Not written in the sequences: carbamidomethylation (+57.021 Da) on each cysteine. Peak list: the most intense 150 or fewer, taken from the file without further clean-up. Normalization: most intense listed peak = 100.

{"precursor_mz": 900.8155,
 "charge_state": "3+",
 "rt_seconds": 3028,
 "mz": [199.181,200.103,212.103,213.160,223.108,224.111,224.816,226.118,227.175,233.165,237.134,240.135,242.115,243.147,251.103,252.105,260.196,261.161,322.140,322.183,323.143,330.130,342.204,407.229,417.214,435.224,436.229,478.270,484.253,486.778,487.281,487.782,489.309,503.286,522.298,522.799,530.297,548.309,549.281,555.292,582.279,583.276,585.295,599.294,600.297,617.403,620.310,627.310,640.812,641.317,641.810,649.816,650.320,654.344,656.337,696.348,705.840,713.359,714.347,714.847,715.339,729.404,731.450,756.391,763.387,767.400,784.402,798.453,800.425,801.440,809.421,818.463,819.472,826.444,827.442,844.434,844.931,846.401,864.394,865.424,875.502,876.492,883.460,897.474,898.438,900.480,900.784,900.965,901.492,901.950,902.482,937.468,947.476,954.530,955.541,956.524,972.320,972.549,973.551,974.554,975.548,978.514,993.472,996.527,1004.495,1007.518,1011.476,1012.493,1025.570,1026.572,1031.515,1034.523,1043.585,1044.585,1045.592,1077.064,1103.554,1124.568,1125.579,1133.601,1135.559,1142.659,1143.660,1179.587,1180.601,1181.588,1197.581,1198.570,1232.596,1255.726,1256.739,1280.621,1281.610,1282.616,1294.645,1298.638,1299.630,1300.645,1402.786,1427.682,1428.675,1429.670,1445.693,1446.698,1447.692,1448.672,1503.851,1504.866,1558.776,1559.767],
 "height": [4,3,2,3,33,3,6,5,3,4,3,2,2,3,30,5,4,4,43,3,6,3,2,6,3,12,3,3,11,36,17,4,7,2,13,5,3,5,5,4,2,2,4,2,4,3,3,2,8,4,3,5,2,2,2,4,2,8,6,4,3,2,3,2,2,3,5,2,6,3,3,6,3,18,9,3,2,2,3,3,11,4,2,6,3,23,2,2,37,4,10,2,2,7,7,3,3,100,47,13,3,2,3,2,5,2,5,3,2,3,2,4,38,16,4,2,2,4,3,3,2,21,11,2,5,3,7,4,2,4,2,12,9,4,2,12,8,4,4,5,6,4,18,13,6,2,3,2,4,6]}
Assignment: SYALLDENKYTFIVAPGSNKTQIK (near certain)
Modified residues: none | Precursor error: +2.8 ppm | Explained intensity: 70% | Backbone bonds with an ion: 17 of 23 | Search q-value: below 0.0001 | Source protein: Large ribosomal subunit protein uL23 (rplW, A0ABY6IDU2) | Position in protein: 27-50 | Organism: Streptomyces peucetius | Neutral mass: 2699.425 Da
Matched peaks:
| m/z | ion |
|---|---|
| 199.181 | internal LL-CO |
| 213.160 | internal IV |
| 223.108 | a2 |
| 224.111 | a2+i |
| 226.118 | internal APG |
| 227.175 | internal LL |
| 233.165 | internal FI-CO |
| 242.115 | internal PGS |
| 243.147 | internal NK |
| 251.103 | b2 |
| 252.105 | b2+i |
| 260.196 | y2 |
| 261.161 | internal FI |
| 322.140 | b3 |
| 323.143 | b3+i |
| 342.204 | internal LLD |
| 407.229 | a4 |
| 417.214 | b4-H2O |
| 435.224 | b4 |
| 436.229 | b4+i |
| 478.270 | y9-NH3(2+) |
| 484.253 | internal PGSNK |
| 486.778 | y9(2+) |
| 487.281 | y9(2+)+i |
| 487.782 | y9(2+)+2i |
| 489.309 | y4 |
| 522.298 | y10(2+) |
| 522.799 | y10(2+)+i |
| 530.297 | b5-H2O |
| 548.309 | b5 |
| 599.294 | b10(2+) |
| 617.403 | y5 |
| 640.812 | b11-H2O(2+) |
| 641.317 | b11-H2O(2+)+i |
| 649.816 | b11(2+) |
| 650.320 | b11(2+)+i |
| 714.347 | b12-H2O(2+) |
| 714.847 | b12-H2O(2+)+i |
| 731.450 | y6 |
| 801.440 | y7-NH3 |
| 818.463 | y7 |
| 819.472 | y7+i |
| 875.502 | y8 |
| 954.530 | y9-H2O |
| 955.541 | y9-H2O+i |
| 972.549 | y9 |
| 973.551 | y9+i |
| 974.554 | y9+2i |
| 1025.570 | y10-H2O |
| 1026.572 | y10-NH3 |
| 1034.523 | b9 |
| 1043.585 | y10 |
| 1044.585 | y10+i |
| 1045.592 | y10+2i |
| 1077.064 | y19(2+) |
| 1133.601 | y20(2+) |
| 1142.659 | y11 |
| 1143.660 | y11+i |
| 1179.587 | b10-H2O |
| 1197.581 | b10 |
| 1255.726 | y12 |
| 1256.739 | y12+i |
| 1280.621 | b11-H2O |
| 1298.638 | b11 |
| 1299.630 | b11+i |
| 1300.645 | b11+2i |
| 1402.786 | y13 |
| 1427.682 | b12-H2O |
| 1428.675 | b12-NH3 |
| 1429.670 | b12-NH3+i |
| 1445.693 | b12 |
| 1446.698 | b12+i |
| 1447.692 | b12+2i |
| 1503.851 | y14 |
| 1504.866 | y14+i |
| 1558.776 | b13 |
| 1559.767 | b13+i |

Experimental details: This sample is of Streptomyces peucetius subsp. caesius origin. The proteins underwent trypsin digestion. Precursors were fragmented using HCD; instrument: Q Exactive HF.